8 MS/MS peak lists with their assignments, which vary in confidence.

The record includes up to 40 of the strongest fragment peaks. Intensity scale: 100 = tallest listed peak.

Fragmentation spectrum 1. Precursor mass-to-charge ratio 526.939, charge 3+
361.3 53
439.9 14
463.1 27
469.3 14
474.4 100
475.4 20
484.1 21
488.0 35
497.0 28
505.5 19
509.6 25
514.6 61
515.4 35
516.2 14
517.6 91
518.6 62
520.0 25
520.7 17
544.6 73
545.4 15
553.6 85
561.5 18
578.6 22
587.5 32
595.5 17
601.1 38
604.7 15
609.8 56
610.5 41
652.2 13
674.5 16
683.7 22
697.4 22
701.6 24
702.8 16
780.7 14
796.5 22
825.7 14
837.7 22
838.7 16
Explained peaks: 361.3 is y3+, 474.4 is y4+, 587.5 is y5+, 701.6 is y6+, 484.1 is y9++, 652.2 is y12++, 439.9 is b8++, 497.0 is b9++, 553.6 is b10++, 609.8 is b11++, 674.5 is b12++, 475.4 is y4+ M+1
Proposed peptides:
* EFQHAPPANLLEGR: 0.99
Stretches of unproven order: E1-F2, Q3-A5, P6-A8, G13-R14

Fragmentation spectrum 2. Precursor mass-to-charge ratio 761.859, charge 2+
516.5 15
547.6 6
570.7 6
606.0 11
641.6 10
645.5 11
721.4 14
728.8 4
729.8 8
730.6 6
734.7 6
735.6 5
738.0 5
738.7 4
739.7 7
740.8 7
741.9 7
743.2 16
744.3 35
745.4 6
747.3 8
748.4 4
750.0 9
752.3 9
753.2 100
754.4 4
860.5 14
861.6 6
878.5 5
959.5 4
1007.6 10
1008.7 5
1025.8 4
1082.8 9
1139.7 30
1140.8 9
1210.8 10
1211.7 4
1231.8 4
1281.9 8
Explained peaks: 547.6 is y5+, 1025.8 is y9+, 1082.8 is y10+, 1139.7 is y11+, 570.7 is y11++, 1210.8 is y12+, 606.0 is y12++, 1281.9 is y13+, 641.6 is y13++, 1007.6 is y9-H2O+, 959.5 is b10-NH3+, 753.2 is prec-H2O++, 1140.8 is y11+ M+1, 1211.7 is y12+ M+1
Proposed peptides:
* QLAAGGDM(ox)SESAIEK: 0.90
From protein: J domain-containing protein (SELMODRAFT_84969, D8R3U7)
Stretches of unproven order: Q1-L2, D7-E10, S11-K15

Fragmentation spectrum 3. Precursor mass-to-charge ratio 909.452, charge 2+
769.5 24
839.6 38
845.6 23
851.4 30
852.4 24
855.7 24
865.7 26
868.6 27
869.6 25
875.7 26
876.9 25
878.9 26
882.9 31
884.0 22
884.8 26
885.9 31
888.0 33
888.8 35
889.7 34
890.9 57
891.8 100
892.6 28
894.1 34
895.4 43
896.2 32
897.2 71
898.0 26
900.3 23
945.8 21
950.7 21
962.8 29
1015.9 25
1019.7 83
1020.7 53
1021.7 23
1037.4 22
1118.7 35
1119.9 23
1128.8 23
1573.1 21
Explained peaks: 950.7 is y8+, 769.5 is b7+, 1128.8 is b10+, 900.3 is prec-H2O++
Proposed peptides:
* SSLNHDDVFILDTDVK: 0.90
Stretches of unproven order: S1-D7, F9-I10, L11-K16

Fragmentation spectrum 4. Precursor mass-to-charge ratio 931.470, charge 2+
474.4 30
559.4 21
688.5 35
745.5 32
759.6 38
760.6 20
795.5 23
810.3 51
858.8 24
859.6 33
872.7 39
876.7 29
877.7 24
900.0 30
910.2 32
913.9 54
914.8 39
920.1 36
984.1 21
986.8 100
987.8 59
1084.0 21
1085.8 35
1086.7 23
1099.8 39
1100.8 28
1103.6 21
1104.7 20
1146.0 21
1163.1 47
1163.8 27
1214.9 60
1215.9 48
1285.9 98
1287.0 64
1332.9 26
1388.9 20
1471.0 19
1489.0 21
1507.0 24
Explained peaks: 474.4 is y4+, 688.5 is y6+, 759.6 is y7+, 872.7 is y8+, 986.8 is y9+, 1099.8 is y10+, 1214.9 is y11+, 1285.9 is y12+, 810.3 is y15++, 876.7 is b8+, 1388.9 is b13+, 559.4 is b5-H2O+, 745.5 is b7-H2O+, 859.6 is b8-NH3+, 1471.0 is b14-NH3+, 760.6 is y7+ M+1, 987.8 is y9+ M+1, 1100.8 is y10+ M+1, 1215.9 is y11+ M+1, 1287.0 is y12+ M+1
Proposed peptides:
* ENLGYADINLADVVNNK: 0.99
Stretches of unproven order: E1-N2, L3-Y5, D12-V13, V14-K17

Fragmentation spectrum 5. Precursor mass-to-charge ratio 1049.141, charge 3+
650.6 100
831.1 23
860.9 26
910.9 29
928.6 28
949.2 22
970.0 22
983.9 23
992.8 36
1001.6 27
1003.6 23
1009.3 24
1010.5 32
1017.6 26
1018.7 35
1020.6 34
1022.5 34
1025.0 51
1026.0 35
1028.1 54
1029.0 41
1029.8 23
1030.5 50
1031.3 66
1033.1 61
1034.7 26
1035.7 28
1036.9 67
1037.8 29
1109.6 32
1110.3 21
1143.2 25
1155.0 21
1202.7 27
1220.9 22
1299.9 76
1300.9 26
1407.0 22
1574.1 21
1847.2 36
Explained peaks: 992.8 is y10+, 1202.7 is y12+, 831.1 is y16++, 1109.6 is y23++, 928.6 is b9+, 650.6 is y13++ or b14++, 1299.9 is y13+ or b14+, 1847.2 is y18+ or b19+
Proposed peptides:
* LGLSIDDDVGAGADADVDM(ox)PPLEEGADAEGSK: 0.60
* something unlisted: 0.40

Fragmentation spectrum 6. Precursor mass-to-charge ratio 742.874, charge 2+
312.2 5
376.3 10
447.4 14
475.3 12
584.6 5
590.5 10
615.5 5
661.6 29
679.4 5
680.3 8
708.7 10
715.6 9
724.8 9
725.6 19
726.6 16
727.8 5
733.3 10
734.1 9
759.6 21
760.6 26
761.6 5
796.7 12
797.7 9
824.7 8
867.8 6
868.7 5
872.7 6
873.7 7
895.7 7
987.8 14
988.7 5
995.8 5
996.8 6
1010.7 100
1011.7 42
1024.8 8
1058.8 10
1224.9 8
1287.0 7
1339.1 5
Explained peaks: 679.4 is y5+, 1010.7 is y8+, 1224.9 is y10+, 376.3 is b3+, 475.3 is b4+, 895.7 is y7-H2O+, 447.4 is a4+, 661.6 is y11++ or y5-H2O+, 1011.7 is y8+ M+1
Proposed peptides:
* YPDVPSFLEYVR: 0.90
Stretches of unproven order: Y1-P2, P5-F7, L8-R12

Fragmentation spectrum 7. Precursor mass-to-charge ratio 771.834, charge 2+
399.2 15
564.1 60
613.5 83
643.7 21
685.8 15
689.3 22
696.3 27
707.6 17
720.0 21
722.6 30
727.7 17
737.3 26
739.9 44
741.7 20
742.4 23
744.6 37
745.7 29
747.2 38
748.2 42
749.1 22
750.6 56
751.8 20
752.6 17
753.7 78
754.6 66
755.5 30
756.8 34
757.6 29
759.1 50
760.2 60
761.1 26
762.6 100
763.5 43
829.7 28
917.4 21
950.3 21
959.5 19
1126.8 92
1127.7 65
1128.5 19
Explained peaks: 613.5 is y5+, 742.4 is y6+, 829.7 is y7+, 1126.8 is y10+, 564.1 is y10++, 707.6 is y13++, 399.2 is b4-H2O+, 762.6 is prec-H2O++, 1127.7 is y10+ M+1
Proposed peptides:
* EESAPAESEPDPER: 0.90
From protein: RRM domain-containing protein (SELMODRAFT_151471, D8S0D1)
Stretches of unproven order: E2-A4, P5-E7, P10-R14

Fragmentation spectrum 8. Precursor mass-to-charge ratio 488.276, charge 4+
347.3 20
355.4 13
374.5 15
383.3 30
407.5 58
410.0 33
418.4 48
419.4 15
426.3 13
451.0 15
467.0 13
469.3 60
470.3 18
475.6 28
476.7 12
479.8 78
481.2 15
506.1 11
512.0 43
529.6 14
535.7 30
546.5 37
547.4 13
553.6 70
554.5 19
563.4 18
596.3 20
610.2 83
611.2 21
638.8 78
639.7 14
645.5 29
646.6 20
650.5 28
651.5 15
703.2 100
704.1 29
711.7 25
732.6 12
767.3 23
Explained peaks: 347.3 is y3+, 418.4 is y4+, 546.5 is y5+, 732.6 is y7+, 529.6 is y10++, 553.6 is b9++, 610.2 is b10++, 638.8 is b11++, 703.2 is b12++, 469.3 is b12+++, 767.3 is b13++, 512.0 is b13+++, 419.4 is y4+ M+1, 547.4 is y5+ M+1
Proposed peptides:
* YLLHQHTIVLGEQATVK: 0.99
Stretches of unproven order: Y1-T7, I8-V9, T15-K17

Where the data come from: Origin (species): Selaginella moellendorffii. Protease used: trypsin. Instrument used: Orbitrap Fusion Lumos. The fragment scans are low resolution (about ±0.5 m/z).